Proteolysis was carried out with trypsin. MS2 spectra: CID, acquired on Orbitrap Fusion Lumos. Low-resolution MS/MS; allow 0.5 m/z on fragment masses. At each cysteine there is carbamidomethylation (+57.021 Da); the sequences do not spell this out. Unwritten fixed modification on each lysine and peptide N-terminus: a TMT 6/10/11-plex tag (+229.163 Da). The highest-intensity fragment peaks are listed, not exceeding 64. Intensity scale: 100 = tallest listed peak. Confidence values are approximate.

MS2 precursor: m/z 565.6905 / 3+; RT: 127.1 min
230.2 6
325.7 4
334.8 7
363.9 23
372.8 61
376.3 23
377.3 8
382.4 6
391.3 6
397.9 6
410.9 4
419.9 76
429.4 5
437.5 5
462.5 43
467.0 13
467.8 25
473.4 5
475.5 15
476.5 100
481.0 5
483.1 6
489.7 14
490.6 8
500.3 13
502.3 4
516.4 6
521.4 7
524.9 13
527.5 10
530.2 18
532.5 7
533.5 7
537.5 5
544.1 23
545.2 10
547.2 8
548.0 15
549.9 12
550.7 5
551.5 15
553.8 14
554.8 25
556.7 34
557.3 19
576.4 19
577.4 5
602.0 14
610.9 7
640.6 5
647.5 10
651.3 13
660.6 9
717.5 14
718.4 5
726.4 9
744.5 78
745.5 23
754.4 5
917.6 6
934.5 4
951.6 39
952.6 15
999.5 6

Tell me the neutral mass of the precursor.
1694.050 Da, calculated as (m/z − 1.00728) × 3.

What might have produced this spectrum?
SIHTLGLPATVK
Match confidence: secure

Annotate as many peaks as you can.
376.3 (y1) | 475.5 (y2) | 576.4 (y3) | 647.5 (y4) | 744.5 (y5) | 372.8 (y5++) | 429.4 (y6++) | 334.8 (b4++) | 391.3 (b5++) | 419.9 (b6++) | 951.6 (b7) | 476.5 (b7++) | 524.9 (b8++) | 610.9 (b10++) | 660.6 (b11++) | 726.4 (y5-H2O) | 410.9 (b6-H2O++) | 551.5 (b9-H2O++) | 602.0 (b10-H2O++) | 377.3 (y1 iso1) | 577.4 (y3 iso1) | 745.5 (y5 iso1) | 952.6 (b7 iso1)